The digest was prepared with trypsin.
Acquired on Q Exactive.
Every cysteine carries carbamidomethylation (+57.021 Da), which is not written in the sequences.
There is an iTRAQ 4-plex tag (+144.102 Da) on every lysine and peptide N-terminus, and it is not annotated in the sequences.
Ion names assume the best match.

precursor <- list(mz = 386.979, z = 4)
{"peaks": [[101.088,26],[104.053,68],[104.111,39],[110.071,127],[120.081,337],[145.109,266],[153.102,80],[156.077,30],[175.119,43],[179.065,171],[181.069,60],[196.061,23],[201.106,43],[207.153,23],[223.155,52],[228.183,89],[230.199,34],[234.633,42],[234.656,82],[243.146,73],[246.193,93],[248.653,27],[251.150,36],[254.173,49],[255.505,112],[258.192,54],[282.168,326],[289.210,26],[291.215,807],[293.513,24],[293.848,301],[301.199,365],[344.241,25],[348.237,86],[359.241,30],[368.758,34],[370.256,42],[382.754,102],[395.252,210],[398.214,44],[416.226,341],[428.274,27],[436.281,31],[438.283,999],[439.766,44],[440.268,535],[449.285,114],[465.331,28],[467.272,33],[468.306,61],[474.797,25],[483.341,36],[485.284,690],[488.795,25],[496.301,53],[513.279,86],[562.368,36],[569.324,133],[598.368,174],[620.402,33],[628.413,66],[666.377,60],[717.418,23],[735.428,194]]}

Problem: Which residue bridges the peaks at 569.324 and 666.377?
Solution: It works out to 97.053, which fits proline (P) (residue mass 97.053).

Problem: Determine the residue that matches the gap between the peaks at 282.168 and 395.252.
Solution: The difference is 113.084, which corresponds to leucine or isoleucine (L/I), residue mass 113.084.

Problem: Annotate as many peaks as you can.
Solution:
- y1 +K, 291.215
- y2 +F, 438.283
- y3 +M, 569.324
- y4 +P, 666.377
- b1 +H, 282.168
- b2 +L, 395.252
- b4²⁺ +PK, 382.754
- b4³⁺, 255.505
- b5²⁺ +D, 440.268
- b5³⁺, 293.848
- b6²⁺ +P, 488.795
- a1, 254.173
- internal PK, 370.256
- internal LPK, 483.341
- internal PKD, 485.284
- internal LPKD, 598.368
- imm M, 104.053
- imm H, 110.071
- imm F, 120.081
- intact tag, 145.109

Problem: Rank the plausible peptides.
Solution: HLPKDPMFK
Chance of being right: 99%
Runners-up: none found

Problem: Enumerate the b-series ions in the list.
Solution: b1, b2, b4, b5 and b6.